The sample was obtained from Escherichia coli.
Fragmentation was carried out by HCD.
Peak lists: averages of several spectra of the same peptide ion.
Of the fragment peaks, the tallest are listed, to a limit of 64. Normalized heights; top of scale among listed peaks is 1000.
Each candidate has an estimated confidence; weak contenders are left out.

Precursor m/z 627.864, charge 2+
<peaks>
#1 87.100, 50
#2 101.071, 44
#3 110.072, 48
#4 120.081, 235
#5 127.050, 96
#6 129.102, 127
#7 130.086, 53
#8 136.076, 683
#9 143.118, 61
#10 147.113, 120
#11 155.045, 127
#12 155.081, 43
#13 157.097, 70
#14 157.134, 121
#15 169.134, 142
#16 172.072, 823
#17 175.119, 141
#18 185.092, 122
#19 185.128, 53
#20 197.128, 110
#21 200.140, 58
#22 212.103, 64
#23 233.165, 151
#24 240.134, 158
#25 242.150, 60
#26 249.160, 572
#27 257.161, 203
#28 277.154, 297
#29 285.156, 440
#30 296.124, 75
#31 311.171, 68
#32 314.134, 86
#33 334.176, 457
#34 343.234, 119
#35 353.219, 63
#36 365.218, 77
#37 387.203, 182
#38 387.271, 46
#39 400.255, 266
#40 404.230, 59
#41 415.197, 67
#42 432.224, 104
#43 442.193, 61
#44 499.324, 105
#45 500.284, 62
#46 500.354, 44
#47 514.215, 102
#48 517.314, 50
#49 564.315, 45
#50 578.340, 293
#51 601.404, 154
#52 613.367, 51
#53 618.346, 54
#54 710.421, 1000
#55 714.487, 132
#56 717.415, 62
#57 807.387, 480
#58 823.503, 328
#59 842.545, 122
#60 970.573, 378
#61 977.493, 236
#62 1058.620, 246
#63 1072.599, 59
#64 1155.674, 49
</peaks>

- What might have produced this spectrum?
  GNIFLPNVGPVK (99%)

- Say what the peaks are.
  147.113 → y1
343.234 → y3
400.255 → y4
499.324 → y5
613.367 → y6
710.421 → y7
823.503 → y8
970.573 → y9
172.072 → b2
285.156 → b3
432.224 → b4
129.102 → y1-H2O
130.086 → y1-NH3
155.045 → b2-NH3
415.197 → b4-NH3
257.161 → a3
404.230 → a4
311.171 → int(PNV)
353.219 → int(VGPV)
564.315 → int(PNVGPV)
120.081 → imm F